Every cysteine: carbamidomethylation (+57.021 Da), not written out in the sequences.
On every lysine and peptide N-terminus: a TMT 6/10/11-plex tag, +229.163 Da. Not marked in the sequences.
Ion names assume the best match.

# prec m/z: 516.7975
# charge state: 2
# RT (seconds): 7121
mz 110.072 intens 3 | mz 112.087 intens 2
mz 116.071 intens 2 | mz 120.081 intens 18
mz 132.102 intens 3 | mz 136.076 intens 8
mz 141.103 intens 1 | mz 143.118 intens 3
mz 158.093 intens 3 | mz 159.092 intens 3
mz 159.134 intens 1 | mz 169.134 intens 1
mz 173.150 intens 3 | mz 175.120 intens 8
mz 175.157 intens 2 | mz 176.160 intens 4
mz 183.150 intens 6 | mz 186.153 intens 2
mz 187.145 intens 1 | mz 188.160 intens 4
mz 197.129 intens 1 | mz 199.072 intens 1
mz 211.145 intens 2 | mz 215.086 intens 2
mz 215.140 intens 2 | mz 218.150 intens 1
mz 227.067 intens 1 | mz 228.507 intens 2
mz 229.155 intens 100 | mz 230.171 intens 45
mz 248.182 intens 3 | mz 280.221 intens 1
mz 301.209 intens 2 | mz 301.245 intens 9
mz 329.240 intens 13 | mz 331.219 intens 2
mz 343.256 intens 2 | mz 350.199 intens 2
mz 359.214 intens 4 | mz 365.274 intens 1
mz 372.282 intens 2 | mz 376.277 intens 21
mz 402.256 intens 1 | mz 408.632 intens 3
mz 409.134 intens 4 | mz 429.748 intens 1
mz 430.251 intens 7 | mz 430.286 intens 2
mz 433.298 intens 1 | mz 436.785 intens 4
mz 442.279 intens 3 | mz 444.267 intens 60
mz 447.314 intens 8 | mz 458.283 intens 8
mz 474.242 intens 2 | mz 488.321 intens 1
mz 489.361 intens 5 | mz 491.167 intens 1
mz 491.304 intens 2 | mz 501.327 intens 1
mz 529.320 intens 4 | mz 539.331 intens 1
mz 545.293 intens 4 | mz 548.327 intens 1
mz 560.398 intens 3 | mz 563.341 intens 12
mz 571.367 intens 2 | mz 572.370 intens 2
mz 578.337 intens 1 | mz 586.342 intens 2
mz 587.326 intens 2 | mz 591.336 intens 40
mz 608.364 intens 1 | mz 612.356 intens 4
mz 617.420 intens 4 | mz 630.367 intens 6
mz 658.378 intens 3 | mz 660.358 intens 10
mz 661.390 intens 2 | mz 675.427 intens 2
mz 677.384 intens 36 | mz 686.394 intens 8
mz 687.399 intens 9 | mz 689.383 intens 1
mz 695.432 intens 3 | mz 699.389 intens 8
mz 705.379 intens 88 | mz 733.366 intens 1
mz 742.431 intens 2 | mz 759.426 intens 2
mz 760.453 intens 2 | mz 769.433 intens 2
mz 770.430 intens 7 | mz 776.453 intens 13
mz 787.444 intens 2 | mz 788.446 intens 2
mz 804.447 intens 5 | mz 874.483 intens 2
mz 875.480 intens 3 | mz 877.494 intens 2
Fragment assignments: y1 +L (132.102), y2 +P (229.155), b1 +V (329.240), b2 +D (444.267), b3 +F (591.336), b4 +N (705.379), b5 +V (804.447), y2-H2O (211.145), a1 (301.245), a3 (563.341), a4 (677.384), a5 (776.453), internal VP-CO (169.134), internal VP (197.129), immonium F (120.081), intact tag (230.171)
Candidate: VDFNVPL
P(correct): 0.95
Also possible: none
Mods: only the fixed ones | Theoretical neutral mass: 1031.5854 Da | Mass error: -4.8 ppm | Matched intensity: 63% | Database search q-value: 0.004 | Taxon: Saccharomyces cerevisiae | Observed mass: 1031.580 Da | Peptide ends: one end was not made by the enzyme

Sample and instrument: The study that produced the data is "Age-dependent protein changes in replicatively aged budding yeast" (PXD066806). Taxon: Saccharomyces cerevisiae. Nuclei isolated with a kit, bead-beaten in urea buffer, reduced, alkylated, methanol/chloroform precipitated, trypsin digested, C18 desalted, TMT labelled and pooled; nano C18 LC, 2 h gradient, Q Exactive HF-X, HCD MS2. Experimental condition: strain: BY4743 (diploid); material: isolated nuclei. Digestion: trypsin.